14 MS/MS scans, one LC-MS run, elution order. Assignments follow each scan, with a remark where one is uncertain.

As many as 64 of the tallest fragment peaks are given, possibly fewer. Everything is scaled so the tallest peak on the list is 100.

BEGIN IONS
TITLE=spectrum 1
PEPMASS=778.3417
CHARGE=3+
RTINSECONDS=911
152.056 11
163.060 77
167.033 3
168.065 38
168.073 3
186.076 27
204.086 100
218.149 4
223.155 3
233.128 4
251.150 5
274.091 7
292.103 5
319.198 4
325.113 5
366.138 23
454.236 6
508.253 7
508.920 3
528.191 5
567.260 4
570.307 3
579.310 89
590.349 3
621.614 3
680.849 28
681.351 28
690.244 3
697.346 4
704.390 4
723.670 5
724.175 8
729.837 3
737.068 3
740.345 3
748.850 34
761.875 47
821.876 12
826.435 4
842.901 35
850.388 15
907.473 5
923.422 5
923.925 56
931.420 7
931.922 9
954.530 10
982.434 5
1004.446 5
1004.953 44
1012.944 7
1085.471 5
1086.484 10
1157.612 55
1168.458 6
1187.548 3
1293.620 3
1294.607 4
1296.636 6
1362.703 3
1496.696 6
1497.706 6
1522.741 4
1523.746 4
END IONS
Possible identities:
#1 HLNGTITAK, glycosylated (about 1378 Da of glycan, composition uncertain), very likely, 90%
Peak identities:
168.065 → ox HexNAc-2H2O
186.076 → ox HexNAc-H2O
204.086 → ox HexNAc
218.149 → y2
223.155 → a2
251.150 → b2
319.198 → y3
366.138 → ox HexHexNAc
454.236 → Y2³⁺
508.253 → Y3³⁺
528.191 → ox Hex2HexNAc
579.310 → Y1²⁺
590.349 → y6
680.849 → Y2²⁺
681.351 → Y2²⁺+i
704.390 → y7
761.875 → Y3²⁺
842.901 → Y4²⁺
923.925 → Y5²⁺
954.530 → Y0
1157.612 → Y1
1522.741 → Y3
1523.746 → Y3+i

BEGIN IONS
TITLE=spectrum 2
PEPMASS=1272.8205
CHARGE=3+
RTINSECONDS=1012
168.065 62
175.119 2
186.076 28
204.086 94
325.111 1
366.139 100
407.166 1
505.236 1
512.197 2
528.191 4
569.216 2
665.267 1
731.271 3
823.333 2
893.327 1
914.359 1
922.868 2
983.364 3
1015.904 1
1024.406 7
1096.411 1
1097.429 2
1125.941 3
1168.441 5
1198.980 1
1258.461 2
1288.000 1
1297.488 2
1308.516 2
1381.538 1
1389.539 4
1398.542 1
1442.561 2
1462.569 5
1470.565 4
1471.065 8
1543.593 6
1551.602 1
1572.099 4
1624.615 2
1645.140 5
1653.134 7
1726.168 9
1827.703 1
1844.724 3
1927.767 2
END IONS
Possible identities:
#1 FAN(+1971.72)NTEGQC(+57.02)GTC(+57.02)TNDR, very likely, 90%
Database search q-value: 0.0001 | Order not shown by the fragments: F1-N4, G7-Q8, G10-T11, T13-D15
Peak identities:
168.065 → ox HexNAc-2H2O
175.119 → y1
186.076 → ox HexNAc-H2O
204.086 → ox HexNAc
366.139 → ox HexHexNAc
505.236 → y4
512.197 → ox HexHexNAcFuc
528.191 → ox Hex2HexNAc
665.267 → y5
823.333 → y7
922.868 → Y0²⁺
983.364 → y8
1024.406 → Y1²⁺
1097.429 → Y1+Fuc²⁺
1125.941 → Y2²⁺
1168.441 → y10
1198.980 → Y2+Fuc²⁺
1288.000 → Y4²⁺
1297.488 → y11
1398.542 → y12
1844.724 → Y0

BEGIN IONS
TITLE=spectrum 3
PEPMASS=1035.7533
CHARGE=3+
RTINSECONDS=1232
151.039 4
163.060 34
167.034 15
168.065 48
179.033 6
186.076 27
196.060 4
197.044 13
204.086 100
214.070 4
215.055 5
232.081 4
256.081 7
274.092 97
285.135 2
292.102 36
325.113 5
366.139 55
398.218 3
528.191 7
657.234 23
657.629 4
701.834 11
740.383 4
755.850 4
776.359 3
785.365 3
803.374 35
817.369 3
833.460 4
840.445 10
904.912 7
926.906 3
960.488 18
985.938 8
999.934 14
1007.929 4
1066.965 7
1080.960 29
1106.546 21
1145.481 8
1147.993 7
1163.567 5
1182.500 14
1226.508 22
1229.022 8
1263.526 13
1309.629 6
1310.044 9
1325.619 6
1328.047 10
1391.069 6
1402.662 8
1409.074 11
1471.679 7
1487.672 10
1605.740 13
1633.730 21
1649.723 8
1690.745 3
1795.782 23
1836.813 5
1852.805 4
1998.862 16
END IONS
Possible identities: not identified

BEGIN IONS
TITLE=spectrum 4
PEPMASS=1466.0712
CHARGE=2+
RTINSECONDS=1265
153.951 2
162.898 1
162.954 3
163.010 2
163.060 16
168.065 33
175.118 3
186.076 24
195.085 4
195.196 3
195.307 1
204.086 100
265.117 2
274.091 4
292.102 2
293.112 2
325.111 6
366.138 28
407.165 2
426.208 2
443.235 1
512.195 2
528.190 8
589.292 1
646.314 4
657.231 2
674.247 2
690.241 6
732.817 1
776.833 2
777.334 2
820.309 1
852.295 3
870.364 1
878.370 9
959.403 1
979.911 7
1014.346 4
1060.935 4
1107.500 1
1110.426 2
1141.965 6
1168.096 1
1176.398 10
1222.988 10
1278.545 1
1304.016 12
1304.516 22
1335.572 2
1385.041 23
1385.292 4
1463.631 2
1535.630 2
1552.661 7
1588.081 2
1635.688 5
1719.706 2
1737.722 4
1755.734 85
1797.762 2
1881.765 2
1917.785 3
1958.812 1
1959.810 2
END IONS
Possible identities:
#1 YEQGTGC(+57.02)WQGPNR carrying about 1378 Da of N-glycan of unsettled composition, very likely, 90%
Peak identities:
168.065 → ox HexNAc-2H2O
175.118 → y1
186.076 → ox HexNAc-H2O
204.086 → ox HexNAc
265.117 → a2
293.112 → b2
366.138 → ox HexHexNAc
426.208 → y4-NH3
443.235 → y4
528.190 → ox Hex2HexNAc
776.833 → Y0²⁺
777.334 → Y0²⁺+i
878.370 → Y1²⁺
979.911 → Y2²⁺
1060.935 → Y3²⁺
1110.426 → b9
1141.965 → Y4²⁺
1222.988 → Y5²⁺
1552.661 → Y0
1755.734 → Y1
1958.812 → Y2
1959.810 → Y2+i

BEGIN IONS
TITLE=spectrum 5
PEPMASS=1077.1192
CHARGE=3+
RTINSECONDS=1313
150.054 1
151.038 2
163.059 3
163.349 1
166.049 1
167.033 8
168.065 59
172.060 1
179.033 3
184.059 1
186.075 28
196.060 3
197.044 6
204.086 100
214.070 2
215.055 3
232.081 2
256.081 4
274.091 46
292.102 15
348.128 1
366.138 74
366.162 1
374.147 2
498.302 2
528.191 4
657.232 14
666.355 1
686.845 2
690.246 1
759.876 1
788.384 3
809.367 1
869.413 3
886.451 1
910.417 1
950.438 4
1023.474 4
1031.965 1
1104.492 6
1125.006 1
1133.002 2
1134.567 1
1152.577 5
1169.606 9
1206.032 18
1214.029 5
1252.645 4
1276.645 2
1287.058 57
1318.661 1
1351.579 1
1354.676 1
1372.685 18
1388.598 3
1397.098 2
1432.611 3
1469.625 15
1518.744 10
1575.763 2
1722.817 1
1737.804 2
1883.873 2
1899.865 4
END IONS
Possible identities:
#1 NMQIAN(+2059.73)HTLK, very likely, 90%
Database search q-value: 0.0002 | Order not shown by the fragments: N1-Q3, I4-N6, L9-K10
Peak identities:
168.065 → ox HexNAc-2H2O
186.075 → ox HexNAc-H2O
204.086 → ox HexNAc
274.091 → ox NeuAc-H2O
292.102 → ox NeuAc
366.138 → ox HexHexNAc
374.147 → b3
498.302 → y4
528.191 → ox Hex2HexNAc
657.232 → ox HexHexNAcNeuAc
666.355 → y6-NH3
686.845 → Y1²⁺
759.876 → Y1+Fuc²⁺
788.384 → Y2²⁺
809.367 → b7
869.413 → Y3²⁺
910.417 → b8
950.438 → Y4²⁺
1169.606 → Y0
1372.685 → Y1
1518.744 → Y1+Fuc
1575.763 → Y2
1737.804 → Y3
1899.865 → Y4

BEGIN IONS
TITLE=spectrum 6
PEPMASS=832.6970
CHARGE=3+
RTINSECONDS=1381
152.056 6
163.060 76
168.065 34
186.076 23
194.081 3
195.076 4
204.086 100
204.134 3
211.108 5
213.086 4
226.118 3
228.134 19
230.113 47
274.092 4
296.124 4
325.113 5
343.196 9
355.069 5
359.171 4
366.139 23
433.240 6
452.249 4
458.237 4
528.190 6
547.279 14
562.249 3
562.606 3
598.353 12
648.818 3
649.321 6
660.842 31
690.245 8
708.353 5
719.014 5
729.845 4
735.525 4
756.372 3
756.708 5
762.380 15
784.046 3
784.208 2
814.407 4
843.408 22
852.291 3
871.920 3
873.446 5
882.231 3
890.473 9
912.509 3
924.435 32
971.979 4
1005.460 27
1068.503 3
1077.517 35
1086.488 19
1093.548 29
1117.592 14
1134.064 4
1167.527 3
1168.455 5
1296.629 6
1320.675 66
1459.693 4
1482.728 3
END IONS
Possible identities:
#1 VQPFN(+1378.48)VTQGK, very likely, 90%
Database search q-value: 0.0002 | Order not shown by the fragments: V1-Q2, P3-V6, T7-Q8, G9-K10
Peak identities:
168.065 → ox HexNAc-2H2O
186.076 → ox HexNAc-H2O
204.086 → ox HexNAc
204.134 → y2
211.108 → b2-NH3
226.118 → QP internal
228.134 → b2
230.113 → TQ internal
359.171 → PFN internal
366.139 → ox HexHexNAc
433.240 → y4
458.237 → PFNV internal
528.190 → ox Hex2HexNAc
562.606 → Y3³⁺
660.842 → Y1²⁺
762.380 → Y2²⁺
843.408 → Y3²⁺
873.446 → y8-NH3
890.473 → y8
924.435 → Y4²⁺
1005.460 → Y5²⁺
1117.592 → Y0
1320.675 → Y1

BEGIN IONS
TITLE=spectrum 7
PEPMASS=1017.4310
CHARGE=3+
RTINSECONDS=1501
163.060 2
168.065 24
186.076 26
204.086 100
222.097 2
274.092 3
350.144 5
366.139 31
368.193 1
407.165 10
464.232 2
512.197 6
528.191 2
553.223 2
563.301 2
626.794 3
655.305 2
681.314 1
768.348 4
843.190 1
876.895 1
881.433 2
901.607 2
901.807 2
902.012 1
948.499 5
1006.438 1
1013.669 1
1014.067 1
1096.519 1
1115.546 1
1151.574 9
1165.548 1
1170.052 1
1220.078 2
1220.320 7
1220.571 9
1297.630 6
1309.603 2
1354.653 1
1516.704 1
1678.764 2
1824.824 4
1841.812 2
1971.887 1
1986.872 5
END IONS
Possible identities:
#1 NATVVWMK carrying about 2102 Da of N-glycan of unsettled composition, very likely, 90%
Peak identities:
168.065 → ox HexNAc-2H2O
186.076 → ox HexNAc-H2O
204.086 → ox HexNAc
366.139 → ox HexHexNAc
368.193 → b4-H2O
464.232 → y3
512.197 → ox HexHexNAcFuc
528.191 → ox Hex2HexNAc
563.301 → y4
948.499 → Y0
1151.574 → Y1
1297.630 → Y1+Fuc
1354.653 → Y2
1516.704 → Y3
1678.764 → Y4

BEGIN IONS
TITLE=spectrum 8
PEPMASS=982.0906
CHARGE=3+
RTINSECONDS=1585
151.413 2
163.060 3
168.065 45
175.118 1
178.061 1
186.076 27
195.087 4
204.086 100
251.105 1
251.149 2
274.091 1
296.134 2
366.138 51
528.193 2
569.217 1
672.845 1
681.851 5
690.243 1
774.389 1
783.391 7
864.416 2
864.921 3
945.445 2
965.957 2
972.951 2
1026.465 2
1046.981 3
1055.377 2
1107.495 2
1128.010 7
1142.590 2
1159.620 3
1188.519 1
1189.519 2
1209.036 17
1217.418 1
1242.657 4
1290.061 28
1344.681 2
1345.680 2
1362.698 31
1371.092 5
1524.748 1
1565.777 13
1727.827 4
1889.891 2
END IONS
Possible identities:
#1 GHTLTLN(+1784.63)FTR, very likely, 90%
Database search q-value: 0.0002 | Order not shown by the fragments: G1-H2, L4-T9
Peak identities:
168.065 → ox HexNAc-2H2O
175.118 → y1
186.076 → ox HexNAc-H2O
195.087 → b2
204.086 → ox HexNAc
296.134 → b3
366.138 → ox HexHexNAc
528.193 → ox Hex2HexNAc
681.851 → Y1²⁺
783.391 → Y2²⁺
864.416 → Y3²⁺
864.921 → Y3²⁺+i
945.445 → Y4²⁺
1026.465 → Y5²⁺
1159.620 → Y0
1362.698 → Y1
1565.777 → Y2
1727.827 → Y3
1889.891 → Y4

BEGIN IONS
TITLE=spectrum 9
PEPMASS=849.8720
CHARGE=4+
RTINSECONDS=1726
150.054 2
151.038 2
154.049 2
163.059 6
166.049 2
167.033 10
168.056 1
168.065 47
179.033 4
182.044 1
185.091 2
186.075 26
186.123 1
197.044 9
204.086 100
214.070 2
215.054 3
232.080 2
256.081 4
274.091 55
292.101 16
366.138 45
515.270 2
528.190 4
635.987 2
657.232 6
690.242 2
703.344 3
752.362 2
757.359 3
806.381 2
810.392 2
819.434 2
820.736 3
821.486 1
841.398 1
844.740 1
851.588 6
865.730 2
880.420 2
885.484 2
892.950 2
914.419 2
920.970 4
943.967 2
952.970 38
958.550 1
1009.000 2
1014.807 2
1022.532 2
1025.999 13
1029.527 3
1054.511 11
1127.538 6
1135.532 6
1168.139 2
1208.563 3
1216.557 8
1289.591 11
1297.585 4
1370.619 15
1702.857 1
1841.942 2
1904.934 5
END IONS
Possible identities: no confident match

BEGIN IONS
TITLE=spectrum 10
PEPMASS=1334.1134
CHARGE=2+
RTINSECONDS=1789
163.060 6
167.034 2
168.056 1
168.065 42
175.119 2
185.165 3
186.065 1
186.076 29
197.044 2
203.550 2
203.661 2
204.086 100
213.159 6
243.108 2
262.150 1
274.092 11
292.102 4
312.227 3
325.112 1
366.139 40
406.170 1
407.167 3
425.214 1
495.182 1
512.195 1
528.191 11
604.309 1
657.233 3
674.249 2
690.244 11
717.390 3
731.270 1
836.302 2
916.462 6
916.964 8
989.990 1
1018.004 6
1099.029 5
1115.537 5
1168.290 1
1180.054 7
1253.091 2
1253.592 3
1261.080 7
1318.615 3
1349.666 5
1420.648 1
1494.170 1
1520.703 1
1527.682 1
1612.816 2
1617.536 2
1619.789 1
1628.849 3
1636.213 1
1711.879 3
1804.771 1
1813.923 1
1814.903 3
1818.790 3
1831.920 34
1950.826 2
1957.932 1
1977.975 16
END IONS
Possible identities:
#1 IVVYNQPYINYSR, glycosylated (about 1038 Da of glycan, composition uncertain), very likely, 90%
Peak identities:
168.065 → ox HexNAc-2H2O
175.119 → y1
185.165 → a2
186.076 → ox HexNAc-H2O
204.086 → ox HexNAc
213.159 → b2
243.108 → NQ internal
262.150 → y2
312.227 → b3
366.139 → ox HexHexNAc
406.170 → YNQ internal
425.214 → y3
512.195 → ox HexHexNAcFuc
528.191 → ox Hex2HexNAc
717.390 → b6
916.462 → Y1²⁺
916.964 → Y1²⁺+i
1018.004 → Y2²⁺
1099.029 → Y3²⁺
1180.054 → Y4²⁺
1261.080 → Y5²⁺
1628.849 → Y0
1831.920 → Y1
1977.975 → Y1+Fuc

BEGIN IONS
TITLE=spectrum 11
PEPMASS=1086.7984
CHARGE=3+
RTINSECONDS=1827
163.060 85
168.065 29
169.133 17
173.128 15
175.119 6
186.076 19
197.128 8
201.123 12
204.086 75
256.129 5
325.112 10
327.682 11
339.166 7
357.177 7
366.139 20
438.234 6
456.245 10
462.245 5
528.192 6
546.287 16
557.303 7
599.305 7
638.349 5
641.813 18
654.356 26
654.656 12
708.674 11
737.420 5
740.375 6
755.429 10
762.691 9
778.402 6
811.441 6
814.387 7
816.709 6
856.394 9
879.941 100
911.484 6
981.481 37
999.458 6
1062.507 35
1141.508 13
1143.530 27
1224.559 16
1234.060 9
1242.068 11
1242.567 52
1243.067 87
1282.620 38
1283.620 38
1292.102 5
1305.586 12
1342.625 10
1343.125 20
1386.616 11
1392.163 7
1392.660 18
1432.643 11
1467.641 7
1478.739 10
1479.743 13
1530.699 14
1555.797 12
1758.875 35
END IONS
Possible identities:
#1 SAN(+1702.58)STLAQALHWTR, very likely, 90%
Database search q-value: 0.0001 | Order not shown by the fragments: S1-A7, Q8-L10, W12-T13
Peak identities:
168.065 → ox HexNAc-2H2O
175.119 → y1
186.076 → ox HexNAc-H2O
204.086 → ox HexNAc
366.139 → ox HexHexNAc
456.245 → y7²⁺
462.245 → y3
528.192 → ox Hex2HexNAc
599.305 → y4
654.656 → Y2³⁺
708.674 → Y3³⁺
762.691 → Y4³⁺
778.402 → Y0²⁺
816.709 → Y5³⁺
879.941 → Y1²⁺
911.484 → y7
981.481 → Y2²⁺
1062.507 → Y3²⁺
1143.530 → Y4²⁺
1224.559 → Y5²⁺
1555.797 → Y0
1758.875 → Y1

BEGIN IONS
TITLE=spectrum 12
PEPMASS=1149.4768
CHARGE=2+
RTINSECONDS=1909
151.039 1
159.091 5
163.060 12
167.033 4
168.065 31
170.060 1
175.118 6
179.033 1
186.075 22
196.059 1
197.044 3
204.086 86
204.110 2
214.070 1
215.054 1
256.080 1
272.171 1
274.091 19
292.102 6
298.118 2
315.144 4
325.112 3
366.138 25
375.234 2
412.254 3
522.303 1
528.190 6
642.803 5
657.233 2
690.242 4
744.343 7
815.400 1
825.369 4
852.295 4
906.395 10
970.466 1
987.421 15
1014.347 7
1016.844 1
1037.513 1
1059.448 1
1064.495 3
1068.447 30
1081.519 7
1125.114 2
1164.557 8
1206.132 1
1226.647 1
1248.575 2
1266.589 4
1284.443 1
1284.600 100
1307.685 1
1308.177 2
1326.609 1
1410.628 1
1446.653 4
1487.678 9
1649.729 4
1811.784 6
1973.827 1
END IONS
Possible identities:
#1 WQMNFTVR with an N-glycan of about 1216 Da, composition not settled, very likely, 90%
Peak identities:
159.091 → W immonium
168.065 → ox HexNAc-2H2O
175.118 → y1
186.075 → ox HexNAc-H2O
204.086 → ox HexNAc
298.118 → b2-NH3
315.144 → b2
366.138 → ox HexHexNAc
375.234 → y3
522.303 → y4
528.190 → ox Hex2HexNAc
642.803 → Y1²⁺
744.343 → Y2²⁺
825.369 → Y3²⁺
906.395 → Y4²⁺
987.421 → Y5²⁺
1081.519 → Y0
1284.600 → Y1
1487.678 → Y2
1649.729 → Y3
1811.784 → Y4
1973.827 → Y5

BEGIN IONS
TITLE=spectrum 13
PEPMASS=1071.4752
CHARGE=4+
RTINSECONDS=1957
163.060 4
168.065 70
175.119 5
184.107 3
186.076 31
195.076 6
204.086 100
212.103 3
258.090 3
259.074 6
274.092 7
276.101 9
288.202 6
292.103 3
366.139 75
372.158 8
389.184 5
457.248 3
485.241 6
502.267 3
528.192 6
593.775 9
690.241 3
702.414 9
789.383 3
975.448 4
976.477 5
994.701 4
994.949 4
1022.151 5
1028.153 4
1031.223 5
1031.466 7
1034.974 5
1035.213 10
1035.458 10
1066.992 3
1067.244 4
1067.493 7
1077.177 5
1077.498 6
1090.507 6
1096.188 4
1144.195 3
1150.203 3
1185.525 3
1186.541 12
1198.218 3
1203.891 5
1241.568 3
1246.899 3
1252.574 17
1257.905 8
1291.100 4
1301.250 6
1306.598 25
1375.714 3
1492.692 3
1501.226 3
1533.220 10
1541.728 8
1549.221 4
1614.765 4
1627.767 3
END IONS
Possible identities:
#1 QM(+15.99)LIVITDGESHDHDQLNDTALELR plus an N-glycan near 1403 Da; its composition is open, very likely, 90%
Peak identities:
168.065 → ox HexNAc-2H2O
175.119 → y1
186.076 → ox HexNAc-H2O
204.086 → ox HexNAc
212.103 → b2-CH4SO
258.090 → b2-H2O
259.074 → b2-NH3
276.101 → b2
288.202 → y2
366.139 → ox HexHexNAc
372.158 → b3-NH3
389.184 → b3
485.241 → b4-NH3
502.267 → b4
528.192 → ox Hex2HexNAc
702.414 → y6
975.448 → y17²⁺
1028.153 → Y1³⁺
1203.891 → Y4³⁺
1257.905 → Y5³⁺
1541.728 → Y1²⁺
1614.765 → Y1+Fuc²⁺

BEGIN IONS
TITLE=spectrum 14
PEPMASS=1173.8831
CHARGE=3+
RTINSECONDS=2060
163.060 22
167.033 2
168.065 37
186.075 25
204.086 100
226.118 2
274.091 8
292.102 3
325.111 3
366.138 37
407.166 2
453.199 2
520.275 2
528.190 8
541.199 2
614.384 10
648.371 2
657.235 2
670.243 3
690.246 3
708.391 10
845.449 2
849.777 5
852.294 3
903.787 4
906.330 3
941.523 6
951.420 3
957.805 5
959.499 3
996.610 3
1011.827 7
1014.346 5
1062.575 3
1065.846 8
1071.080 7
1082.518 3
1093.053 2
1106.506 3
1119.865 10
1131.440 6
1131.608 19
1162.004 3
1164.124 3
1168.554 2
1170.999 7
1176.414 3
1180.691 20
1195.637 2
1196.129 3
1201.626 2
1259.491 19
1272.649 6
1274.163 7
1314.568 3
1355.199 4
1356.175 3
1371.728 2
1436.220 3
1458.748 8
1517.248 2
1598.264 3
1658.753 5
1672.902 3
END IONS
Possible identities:
#1 GILNATISVAEINHPVTTYK, glycosylated (about 1378 Da of glycan, composition uncertain), very likely, 90%
Peak identities:
168.065 → ox HexNAc-2H2O
186.075 → ox HexNAc-H2O
204.086 → ox HexNAc
366.138 → ox HexHexNAc
528.190 → ox Hex2HexNAc
708.391 → y6
845.449 → y7
849.777 → Y2³⁺
903.787 → Y3³⁺
957.805 → Y4³⁺
959.499 → y8
1011.827 → Y5³⁺
1071.080 → Y0²⁺
1201.626 → y10
1272.649 → y11
1274.163 → Y2²⁺
1355.199 → Y3²⁺
1371.728 → y12
1436.220 → Y4²⁺
1458.748 → y13
1517.248 → Y5²⁺
1672.902 → y15

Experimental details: Enzymatic digestion was performed using trypsin. Fragmentation was carried out by HCD.